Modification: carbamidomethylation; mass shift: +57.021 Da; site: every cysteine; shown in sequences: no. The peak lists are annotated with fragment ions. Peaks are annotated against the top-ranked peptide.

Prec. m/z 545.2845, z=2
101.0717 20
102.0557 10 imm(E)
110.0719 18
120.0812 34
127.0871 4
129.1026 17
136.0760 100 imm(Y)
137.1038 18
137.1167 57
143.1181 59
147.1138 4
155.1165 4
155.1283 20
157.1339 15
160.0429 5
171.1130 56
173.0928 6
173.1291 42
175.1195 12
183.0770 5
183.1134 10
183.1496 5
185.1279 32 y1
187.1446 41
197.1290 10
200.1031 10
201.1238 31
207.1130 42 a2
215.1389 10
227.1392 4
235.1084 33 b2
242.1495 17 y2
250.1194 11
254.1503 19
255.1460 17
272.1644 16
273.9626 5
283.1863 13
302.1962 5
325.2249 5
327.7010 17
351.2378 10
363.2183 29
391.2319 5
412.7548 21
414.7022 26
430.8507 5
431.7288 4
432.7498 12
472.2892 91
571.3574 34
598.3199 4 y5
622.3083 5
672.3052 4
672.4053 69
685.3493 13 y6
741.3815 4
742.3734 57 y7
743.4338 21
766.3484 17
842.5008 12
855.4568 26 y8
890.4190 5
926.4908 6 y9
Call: YAIGSLNEGR[+10.0083], probability 99%
Chemical formula: C40[13C]6H74N10[15N]4O16 | Theoretical neutral mass: 1088.5490 Da | Share of listed intensity explained: 25% | Bonds covered: 7 of 9

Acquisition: Enzymatic digestion was performed using trypsin. The instrument was Q Exactive, and the fragmentation method was HCD.